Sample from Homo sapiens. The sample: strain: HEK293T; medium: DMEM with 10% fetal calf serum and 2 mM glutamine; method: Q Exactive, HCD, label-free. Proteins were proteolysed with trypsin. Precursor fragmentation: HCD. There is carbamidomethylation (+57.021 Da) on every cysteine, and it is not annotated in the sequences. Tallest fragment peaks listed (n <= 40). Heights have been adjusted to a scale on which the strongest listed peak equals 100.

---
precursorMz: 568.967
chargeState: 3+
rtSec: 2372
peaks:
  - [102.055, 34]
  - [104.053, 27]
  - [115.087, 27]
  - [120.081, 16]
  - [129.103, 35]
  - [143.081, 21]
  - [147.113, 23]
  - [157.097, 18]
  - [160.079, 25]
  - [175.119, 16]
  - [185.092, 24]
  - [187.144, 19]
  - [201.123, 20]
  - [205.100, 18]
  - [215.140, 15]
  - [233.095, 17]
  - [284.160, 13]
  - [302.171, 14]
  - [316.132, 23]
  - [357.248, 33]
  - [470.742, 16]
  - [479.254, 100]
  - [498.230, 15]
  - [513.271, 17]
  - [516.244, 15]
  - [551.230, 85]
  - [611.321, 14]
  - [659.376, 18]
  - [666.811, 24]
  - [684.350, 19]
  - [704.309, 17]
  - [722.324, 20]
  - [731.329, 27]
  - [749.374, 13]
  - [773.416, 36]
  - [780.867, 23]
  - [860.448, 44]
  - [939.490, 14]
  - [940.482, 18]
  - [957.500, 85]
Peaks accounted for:
mz,ion
147.113,y1 +K
357.248,y3 +PL
659.376,y6 +SNT
773.416,y7 +N
860.448,y8 +S
957.500,y9 +P
479.254,y9(2+)
233.095,b2 +MT
129.103,y1-H2O
939.490,y9-H2O
940.482,y9-NH3
470.742,y9-NH3(2+)
316.132,b3-H2O
516.244,b5-H2O
205.100,a2
157.097,internal PS-CO
185.092,internal PS
187.144,internal TI-CO
201.123,internal IS
215.140,internal TI
284.160,internal TIS-H2O
302.171,internal TIS
104.053,immonium M
ID: MTTISLTPSNSNTPLK
Confidence: 90%
Calculated mass: 1703.8764 Da
Bond coverage: 7 of 15
Organism: Homo sapiens
Stretches of unproven order: M1-T2, T3-T7, S11-T13, P14-L15